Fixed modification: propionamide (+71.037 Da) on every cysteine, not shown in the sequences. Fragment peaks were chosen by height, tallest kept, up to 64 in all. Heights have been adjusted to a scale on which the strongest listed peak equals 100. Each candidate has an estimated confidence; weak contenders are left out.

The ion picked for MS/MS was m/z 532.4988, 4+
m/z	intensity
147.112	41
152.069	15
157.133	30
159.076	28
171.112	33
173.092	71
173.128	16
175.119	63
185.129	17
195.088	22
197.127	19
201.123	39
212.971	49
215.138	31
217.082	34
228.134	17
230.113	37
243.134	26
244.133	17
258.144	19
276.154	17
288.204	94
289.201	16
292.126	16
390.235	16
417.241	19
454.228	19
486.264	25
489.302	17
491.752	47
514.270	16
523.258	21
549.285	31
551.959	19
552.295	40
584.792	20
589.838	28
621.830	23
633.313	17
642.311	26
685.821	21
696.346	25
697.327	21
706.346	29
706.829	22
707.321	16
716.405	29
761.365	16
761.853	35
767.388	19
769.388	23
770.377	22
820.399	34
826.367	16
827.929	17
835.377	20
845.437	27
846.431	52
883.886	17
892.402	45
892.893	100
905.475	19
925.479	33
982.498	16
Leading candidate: TAGIDEQEN(deam)WHEGKENIR - 0.95
Formula: C89H135N27O34
Monoisotopic mass: 2125.9665 Da
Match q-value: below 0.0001
From protein: Cytosol aminopeptidase (LAP3, P00727)
Position in protein: 105-122
Neutral mass: 2125.966 Da
Residues whose order the peaks leave open: T1-A2, E6-Q7, G13-N16
Peaks accounted for: y1 +R (175.119), y2 +I (288.204), y6 (716.405), y7 +E (845.437), y8 +H (982.498), y8++ (491.752), y9++ +W (584.792), y10++ +N(deam) (642.311), y11++ +E (706.829), y13++ +EQ (835.377), y14++ +D (892.893), b2 +TA (173.092), b3 +G (230.113), y4-NH3 (514.270), y10-H2O++ (633.313), y12-H2O++ (761.853), y14-H2O++ (883.886), b7-H2O (697.327), b8-H2O (826.367)

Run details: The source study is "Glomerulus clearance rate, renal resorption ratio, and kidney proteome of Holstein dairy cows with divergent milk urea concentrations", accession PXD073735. The sample was obtained from Bos taurus. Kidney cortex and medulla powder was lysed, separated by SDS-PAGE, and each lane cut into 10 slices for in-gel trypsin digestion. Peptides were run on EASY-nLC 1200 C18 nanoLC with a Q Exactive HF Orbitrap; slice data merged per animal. The sample: strain: German Holstein; material: kidney cortex and medulla; medium: total mixed ration, 15% crude protein. The digesting enzyme was trypsin. Recorded on Q Exactive HF.